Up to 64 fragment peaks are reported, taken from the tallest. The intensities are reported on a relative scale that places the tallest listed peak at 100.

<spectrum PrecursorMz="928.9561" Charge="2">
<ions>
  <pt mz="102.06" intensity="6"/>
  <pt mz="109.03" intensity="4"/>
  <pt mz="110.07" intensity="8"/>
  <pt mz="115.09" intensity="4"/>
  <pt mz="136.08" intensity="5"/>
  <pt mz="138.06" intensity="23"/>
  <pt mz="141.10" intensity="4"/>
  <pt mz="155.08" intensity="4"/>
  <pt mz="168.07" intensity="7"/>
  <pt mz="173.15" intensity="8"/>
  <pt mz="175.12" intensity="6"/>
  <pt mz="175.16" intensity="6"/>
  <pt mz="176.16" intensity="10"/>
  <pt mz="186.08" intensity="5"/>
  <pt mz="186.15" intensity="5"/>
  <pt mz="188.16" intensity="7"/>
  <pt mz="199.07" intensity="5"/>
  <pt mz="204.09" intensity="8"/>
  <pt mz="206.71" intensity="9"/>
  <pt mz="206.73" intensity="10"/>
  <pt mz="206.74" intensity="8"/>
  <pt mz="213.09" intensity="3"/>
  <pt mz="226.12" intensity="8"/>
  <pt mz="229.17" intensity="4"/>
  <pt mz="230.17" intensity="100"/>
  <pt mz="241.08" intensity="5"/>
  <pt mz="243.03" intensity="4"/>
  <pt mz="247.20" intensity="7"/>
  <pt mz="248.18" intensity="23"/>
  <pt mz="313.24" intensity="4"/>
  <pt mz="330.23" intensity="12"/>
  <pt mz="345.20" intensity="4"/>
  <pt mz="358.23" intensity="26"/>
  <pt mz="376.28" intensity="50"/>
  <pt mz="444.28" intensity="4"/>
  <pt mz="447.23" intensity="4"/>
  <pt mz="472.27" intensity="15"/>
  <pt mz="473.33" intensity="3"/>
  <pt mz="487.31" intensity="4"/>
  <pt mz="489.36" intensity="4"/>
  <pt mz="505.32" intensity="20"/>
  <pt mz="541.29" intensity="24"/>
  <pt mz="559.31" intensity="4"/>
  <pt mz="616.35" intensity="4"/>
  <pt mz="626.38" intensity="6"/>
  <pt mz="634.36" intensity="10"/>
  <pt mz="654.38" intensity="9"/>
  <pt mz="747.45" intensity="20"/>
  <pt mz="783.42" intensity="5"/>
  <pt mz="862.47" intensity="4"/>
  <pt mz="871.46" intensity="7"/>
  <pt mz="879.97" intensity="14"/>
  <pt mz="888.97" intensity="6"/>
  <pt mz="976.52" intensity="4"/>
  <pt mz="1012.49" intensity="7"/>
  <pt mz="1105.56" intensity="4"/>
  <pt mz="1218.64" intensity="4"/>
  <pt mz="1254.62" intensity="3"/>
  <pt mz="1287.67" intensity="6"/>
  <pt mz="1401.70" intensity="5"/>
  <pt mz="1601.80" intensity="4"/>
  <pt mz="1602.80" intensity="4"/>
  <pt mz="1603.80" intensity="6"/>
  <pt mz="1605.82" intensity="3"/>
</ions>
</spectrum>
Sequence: (+229.16)-QNS(+79.97)IENDIEEK(+229.16)
Reliability: very high
Modified residues: a TMT 6/10/11-plex tag on the N-terminus, phosphorylation on S3 and a TMT 6/10/11-plex tag on K11; Molecular formula: C69[13C]8H128N17[15N]2O31P; Theoretical neutral mass: 1855.8970 Da; Intensity explained: 58%; Bond coverage: 10 of 10; Protein match: Nucleosome-remodeling factor subunit BPTF (BPTF, Q12830); Position in protein: 1308-1318; Taxon: Homo sapiens; Measured neutral mass: 1855.898 Da; Order not shown by the fragments: none
Ion assignments: {"376.28": "y1 +K(+229.16)", "505.32": "y2 +E", "634.36": "y3 +E", "747.45": "y4 +I", "862.47": "y5 +D", "976.52": "y6 +N", "1105.56": "y7 +E", "1218.64": "y8 +I", "358.23": "b1 +(+229.16)-Q", "472.27": "b2 +N", "487.31": "y2-H2O", "616.35": "y3-H2O", "1287.67": "y9-H3PO4", "1401.70": "y10-H3PO4", "541.29": "b3-H3PO4", "654.38": "b4-H3PO4", "783.42": "b5-H3PO4", "1012.49": "b7-H3PO4", "1254.62": "b9-H3PO4", "330.23": "a1", "444.28": "a2", "879.97": "p-H3PO4++", "102.06": "immonium E", "230.17": "whole tag"}

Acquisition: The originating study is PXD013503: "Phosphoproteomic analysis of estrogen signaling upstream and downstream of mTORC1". The sample material stems from Homo sapiens. Sample conditions: strain: MCF-7; material: cells; mixed conditions: estrogen; estrogen plus rapamycin. Recorded on Q Exactive.